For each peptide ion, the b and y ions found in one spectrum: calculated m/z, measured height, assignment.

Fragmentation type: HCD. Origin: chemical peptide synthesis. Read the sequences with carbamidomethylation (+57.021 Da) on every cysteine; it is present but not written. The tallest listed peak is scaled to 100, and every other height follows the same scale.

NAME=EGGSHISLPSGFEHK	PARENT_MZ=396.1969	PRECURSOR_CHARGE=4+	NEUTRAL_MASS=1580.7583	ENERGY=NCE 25
M/Z	intensity (%)	ion
147.113	4.00	y1
267.801	31.01	y7³⁺
280.645	3.00	y4²⁺
284.172	15.00	y2
309.156	7.00	y5²⁺
352.672	9.00	y6²⁺
401.198	100.00	y7²⁺
413.214	6.00	y3
446.898	4.00	y12³⁺
457.740	4.00	y8²⁺
465.905	12.00	y13³⁺
484.913	13.00	y14³⁺
501.256	3.00	y9²⁺
560.283	7.00	y4
617.304	28.00	y5
704.336	36.01	y6
801.389	14.00	y7
END

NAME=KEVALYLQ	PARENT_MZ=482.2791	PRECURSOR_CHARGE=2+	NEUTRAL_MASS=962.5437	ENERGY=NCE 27
M/Z	intensity (%)	ion
147.076	20.00	y1
258.145	2.00	b2
260.160	7.00	y2
352.703	4.00	b6²⁺
357.213	5.00	b3
409.245	4.00	b7²⁺
423.224	3.00	y3
428.250	3.00	b4
541.334	30.00	b5
704.398	100.00	b6
817.482	64.99	b7
END

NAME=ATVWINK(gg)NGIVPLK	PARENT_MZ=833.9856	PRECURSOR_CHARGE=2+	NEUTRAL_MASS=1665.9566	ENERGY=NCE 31
M/Z	intensity (%)	ion
147.113	16.00	y1
173.092	7.00	b2
260.197	6.00	y2
357.250	100.00	y3
456.318	17.00	y4
458.240	25.00	b4
548.827	2.00	y9²⁺
571.324	5.00	b5
605.369	2.00	y10²⁺
698.409	16.00	y11²⁺
747.943	2.00	y12²⁺
927.505	4.00	b7
982.604	9.00	y8
1096.647	40.99	y9
1209.731	25.00	y10
1211.653	3.00	b10
1310.722	6.00	b11
1395.811	11.00	y11
END

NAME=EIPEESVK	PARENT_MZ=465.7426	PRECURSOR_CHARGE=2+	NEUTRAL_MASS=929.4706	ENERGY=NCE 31
M/Z	intensity (%)	ion
147.113	10.00	y1
243.134	6.00	b2
246.181	2.00	y2
333.213	8.00	y3
344.679	100.00	y6²⁺
462.256	15.00	y4
591.298	18.99	y5
688.351	83.98	y6
END

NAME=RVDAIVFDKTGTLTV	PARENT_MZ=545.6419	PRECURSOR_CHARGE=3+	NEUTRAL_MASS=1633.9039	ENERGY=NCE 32
M/Z	intensity (%)	ion
118.086	36.01	y1
219.134	46.00	y2
256.177	1.00	b2
327.700	1.00	b6²⁺
371.204	14.00	b3
442.241	39.99	b4
555.325	100.00	b5
573.319	6.00	b10²⁺
591.335	2.00	y6
601.830	3.00	b11²⁺
652.354	3.00	b12²⁺
654.393	64.99	b6
708.896	4.00	b13²⁺
719.430	5.00	y7
759.420	1.00	b14²⁺
801.462	17.00	b7
834.457	9.00	y8
916.489	18.99	b8
981.525	12.00	y9
1044.584	5.00	b9
1145.631	1.00	b10
END

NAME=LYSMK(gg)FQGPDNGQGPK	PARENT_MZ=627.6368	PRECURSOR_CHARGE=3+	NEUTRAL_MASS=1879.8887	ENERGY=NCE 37
M/Z	intensity (%)	ion
147.113	15.00	y1
244.166	27.00	y2
277.155	21.00	b2
301.187	35.01	y3
364.187	9.00	b3
406.698	8.00	y8²⁺
429.246	12.00	y4
486.267	26.00	y5
600.310	37.99	y6
698.322	5.00	b11²⁺
715.337	21.00	y7
812.390	41.99	y8
869.411	100.00	y9
997.470	14.00	y10
1144.538	37.99	y11
END

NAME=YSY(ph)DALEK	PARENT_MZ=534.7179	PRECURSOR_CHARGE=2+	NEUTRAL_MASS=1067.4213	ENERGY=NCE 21
M/Z	intensity (%)	ion
147.113	21.00	y1
251.103	46.00	b2
276.155	18.99	y2
389.239	6.00	y3
453.186	10.00	y7²⁺
460.277	14.00	y4
494.132	3.00	b3
575.304	11.00	y5
609.159	15.00	b4
680.196	7.00	b5
793.280	3.00	b6
818.333	89.99	y6
905.365	100.00	y7
922.323	10.00	b7
END

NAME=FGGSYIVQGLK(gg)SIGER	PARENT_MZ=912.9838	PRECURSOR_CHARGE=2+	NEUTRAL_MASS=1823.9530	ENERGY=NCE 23
M/Z	intensity (%)	ion
175.119	14.00	y1
205.097	2.00	b2
304.162	9.00	y2
349.151	3.00	b4
361.183	42.99	y3
474.267	8.00	y4
512.214	20.00	b5
561.299	49.00	y5
625.298	38.99	b6
657.380	6.00	y11²⁺
724.366	38.99	b7
738.912	21.00	y12²⁺
782.428	11.00	y13²⁺
803.437	37.99	y6
810.939	20.00	y14²⁺
852.425	37.01	b8
909.446	8.00	b9
916.521	12.00	y7
973.543	100.00	y8
1022.531	17.00	b10
1101.601	97.02	y9
1200.670	91.99	y10
1264.668	28.00	b11
1313.754	27.00	y11
1351.700	5.00	b12
1464.785	18.99	b13
1476.817	7.00	y12
1650.849	5.00	b15
END

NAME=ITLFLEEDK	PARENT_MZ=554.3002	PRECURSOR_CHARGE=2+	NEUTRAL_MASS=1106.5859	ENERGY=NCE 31
M/Z	intensity (%)	ion
147.113	3.00	y1
215.139	39.99	b2
262.140	11.00	y2
328.223	2.00	b3
390.692	2.00	y6²⁺
391.182	13.00	y3
447.234	1.00	y7²⁺
475.292	3.00	b4
520.225	22.00	y4
633.309	48.00	y5
780.377	79.00	y6
893.461	100.00	y7
994.509	60.01	y8
END

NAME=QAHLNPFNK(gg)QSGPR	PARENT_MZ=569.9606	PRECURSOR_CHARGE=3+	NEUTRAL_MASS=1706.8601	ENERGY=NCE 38
M/Z	intensity (%)	ion
175.119	37.01	y1
200.103	6.00	b2
272.172	8.00	y2
282.648	6.00	b5²⁺
329.193	26.00	y3
337.162	21.00	b3
416.225	100.00	y4
450.246	11.00	b4
544.284	66.02	y5
564.289	60.01	b5
572.797	6.00	y9²⁺
661.342	8.00	b6
786.422	38.99	y6
808.410	10.00	b7
900.465	60.01	y7
922.453	10.00	b8
1047.533	10.00	y8
1144.586	8.00	y9
END

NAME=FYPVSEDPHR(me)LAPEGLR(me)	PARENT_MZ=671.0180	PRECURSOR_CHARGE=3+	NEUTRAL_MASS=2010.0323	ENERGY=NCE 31
M/Z	intensity (%)	ion
189.135	4.00	y1
311.139	9.00	b2
359.240	4.00	y3
585.336	7.00	y5
587.346	81.01	y10²⁺
644.860	8.00	y11²⁺
656.373	2.00	y6
709.381	7.00	y12²⁺
752.897	81.98	y13²⁺
769.457	2.00	y7
802.431	28.00	y14²⁺
850.958	100.00	y15²⁺
932.489	2.00	y16²⁺
END

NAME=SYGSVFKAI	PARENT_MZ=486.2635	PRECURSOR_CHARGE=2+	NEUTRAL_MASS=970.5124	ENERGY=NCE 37
M/Z	intensity (%)	ion
132.102	29.00	y1
203.139	17.00	y2
251.103	77.98	b2
308.124	32.01	b3
331.234	100.00	y3
395.156	6.00	b4
478.302	38.99	y4
494.225	2.00	b5
577.371	6.00	y5
664.403	6.00	y6
721.424	21.00	y7
840.425	4.00	b8
END

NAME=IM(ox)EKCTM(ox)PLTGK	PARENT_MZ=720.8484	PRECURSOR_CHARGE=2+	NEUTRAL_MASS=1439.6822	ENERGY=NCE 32
M/Z	intensity (%)	ion
147.113	23.07	y1
204.134	58.98	y2
261.127	38.45	b2
305.182	100.00	y3
390.169	28.20	b3
418.266	7.69	y4
463.693	17.94	b7²⁺
515.319	100.00	y5
518.264	8.97	b4
526.267	16.66	y9²⁺
590.789	16.66	y10²⁺
619.285	8.97	b10²⁺
662.354	8.97	y6
664.306	46.14	y11²⁺
678.295	8.97	b5
763.402	17.94	y7
779.343	8.97	b6
923.432	42.31	y8
926.378	25.63	b7
1023.431	3.85	b8
1051.527	20.51	y9
1136.515	7.69	b9
1180.570	34.62	y10
1237.562	3.85	b10
END

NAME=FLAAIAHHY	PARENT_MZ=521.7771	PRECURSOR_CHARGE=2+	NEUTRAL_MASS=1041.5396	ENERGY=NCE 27
M/Z	intensity (%)	ion
182.081	7.00	y1
261.160	43.99	b2
319.140	12.00	y2
320.664	3.00	y5²⁺
332.197	18.01	b3
356.182	3.00	y6²⁺
391.701	14.00	y7²⁺
403.234	10.00	b4
431.240	2.00	b8²⁺
448.243	10.00	y8²⁺
456.199	11.00	y3
516.318	1.00	b5
527.236	18.01	y4
640.320	17.00	y5
711.357	32.01	y6
782.394	100.00	y7
861.473	3.00	b8
895.478	10.00	y8
END